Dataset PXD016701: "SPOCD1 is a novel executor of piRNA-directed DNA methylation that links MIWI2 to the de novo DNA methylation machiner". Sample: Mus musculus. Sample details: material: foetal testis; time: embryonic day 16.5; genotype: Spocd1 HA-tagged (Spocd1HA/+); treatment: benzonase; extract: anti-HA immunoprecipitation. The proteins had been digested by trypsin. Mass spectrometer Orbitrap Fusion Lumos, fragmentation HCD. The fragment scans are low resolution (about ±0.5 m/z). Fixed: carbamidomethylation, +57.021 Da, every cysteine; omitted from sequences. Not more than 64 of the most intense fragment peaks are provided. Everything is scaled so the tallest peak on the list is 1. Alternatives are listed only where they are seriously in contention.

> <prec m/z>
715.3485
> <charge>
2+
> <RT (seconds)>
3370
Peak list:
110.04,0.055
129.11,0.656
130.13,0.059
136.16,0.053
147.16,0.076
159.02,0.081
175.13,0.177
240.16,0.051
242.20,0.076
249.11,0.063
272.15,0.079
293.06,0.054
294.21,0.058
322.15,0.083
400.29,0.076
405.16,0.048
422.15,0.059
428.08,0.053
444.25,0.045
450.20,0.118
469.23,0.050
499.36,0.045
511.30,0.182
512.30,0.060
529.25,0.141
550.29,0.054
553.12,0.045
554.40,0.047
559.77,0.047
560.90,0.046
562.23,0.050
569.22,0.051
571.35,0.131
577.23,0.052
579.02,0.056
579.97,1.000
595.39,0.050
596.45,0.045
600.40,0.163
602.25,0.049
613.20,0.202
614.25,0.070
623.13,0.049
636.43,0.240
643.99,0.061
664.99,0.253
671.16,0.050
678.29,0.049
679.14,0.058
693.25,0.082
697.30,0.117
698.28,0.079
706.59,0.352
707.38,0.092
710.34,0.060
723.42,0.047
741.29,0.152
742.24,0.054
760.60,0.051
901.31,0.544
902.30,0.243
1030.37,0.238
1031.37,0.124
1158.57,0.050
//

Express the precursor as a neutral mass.
1428.682 Da. Working: subtract the proton mass 1.00728 from the m/z, then multiply by 2.

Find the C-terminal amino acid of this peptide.
Arginine, symbol R.

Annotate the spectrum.
175.13 is y_1; 322.15 is y_2; 450.20 is y_3; 613.20 is y_4; 741.29 is y_5; 901.31 is y_6; 1030.37 is y_7; 1158.57 is y_8; 579.97 is y_8^2+; 636.43 is y_9^2+; 664.99 is y_10^2+; 159.02 is b_2; 272.15 is b_3; 400.29 is b_4; 529.25 is b_5; 511.30 is b_5-18; 706.59 is p-18^2+; 136.16 is immonium Y; 614.25 is y_4 M+1; 742.24 is y_5 M+1; 902.30 is y_6 M+1; 1031.37 is y_7 M+1

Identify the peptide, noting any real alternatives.
TGIKECQYQFR (confidence 0.99)

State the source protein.
Protein Wnt-5a (Wnt5a, P22725), residues 99 to 109.